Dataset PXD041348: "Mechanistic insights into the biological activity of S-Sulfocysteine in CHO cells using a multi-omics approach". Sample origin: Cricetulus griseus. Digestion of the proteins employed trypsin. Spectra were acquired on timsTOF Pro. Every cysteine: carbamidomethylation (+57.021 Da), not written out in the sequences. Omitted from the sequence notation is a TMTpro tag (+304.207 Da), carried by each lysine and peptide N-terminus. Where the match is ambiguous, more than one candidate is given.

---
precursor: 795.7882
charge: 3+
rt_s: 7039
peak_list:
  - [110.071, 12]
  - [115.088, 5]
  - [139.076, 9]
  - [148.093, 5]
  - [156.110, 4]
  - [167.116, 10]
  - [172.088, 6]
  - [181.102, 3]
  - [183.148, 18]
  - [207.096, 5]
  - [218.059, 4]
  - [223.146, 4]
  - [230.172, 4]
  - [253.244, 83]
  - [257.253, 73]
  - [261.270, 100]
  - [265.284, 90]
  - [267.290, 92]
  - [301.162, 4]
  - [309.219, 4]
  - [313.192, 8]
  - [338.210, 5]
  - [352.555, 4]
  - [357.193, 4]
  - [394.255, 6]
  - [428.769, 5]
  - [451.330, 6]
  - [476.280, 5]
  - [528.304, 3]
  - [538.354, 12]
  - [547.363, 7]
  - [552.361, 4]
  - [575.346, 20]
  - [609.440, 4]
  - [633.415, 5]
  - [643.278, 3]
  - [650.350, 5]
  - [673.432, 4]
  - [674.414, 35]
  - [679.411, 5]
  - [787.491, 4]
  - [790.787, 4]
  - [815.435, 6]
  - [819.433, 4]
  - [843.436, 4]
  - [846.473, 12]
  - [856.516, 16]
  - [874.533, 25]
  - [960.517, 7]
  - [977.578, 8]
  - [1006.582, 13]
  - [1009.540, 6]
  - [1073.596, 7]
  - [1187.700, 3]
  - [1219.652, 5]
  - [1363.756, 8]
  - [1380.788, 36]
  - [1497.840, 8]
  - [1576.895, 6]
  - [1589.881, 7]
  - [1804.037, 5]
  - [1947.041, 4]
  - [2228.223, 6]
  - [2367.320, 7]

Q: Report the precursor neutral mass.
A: 2384.343 Da = 3 × (m/z − 1.00728).

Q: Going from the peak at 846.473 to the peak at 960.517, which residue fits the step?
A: The gap comes to 114.044. The residue that fits is asparagine (N), residue mass 114.043.

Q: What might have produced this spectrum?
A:
  NGVVLSMPPIINGNHSK [0.99]

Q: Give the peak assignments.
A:
* 110.071 = Imm-H
* 338.210 = y(3)^2
* 476.280 = b(2)
* 528.304 = y(7)-H2O^2
* 538.354 = y(2)
* 547.363 = a(3)
* 575.346 = b(3)
* 674.414 = b(4)
* 787.491 = b(5)
* 846.473 = y(5)
* 856.516 = b(6)-H2O
* 874.533 = b(6)
* 960.517 = y(6)
* 1073.596 = y(7)
* 1363.756 = y(10)-NH3
* 1380.788 = y(10)

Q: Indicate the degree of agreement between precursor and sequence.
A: Calculation gives m/z 795.7905, hence an error of -2.8 ppm.

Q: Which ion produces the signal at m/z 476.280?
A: The signal at m/z 476.280 corresponds to b(2), namely the first 2 residues (NG), charge 1+.

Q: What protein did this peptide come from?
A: Phenylalanine--tRNA ligase beta subunit (Farsb, A0A9J7F7M2), residues 227 to 243.

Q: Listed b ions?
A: b2, b3, b4, b5 and b6.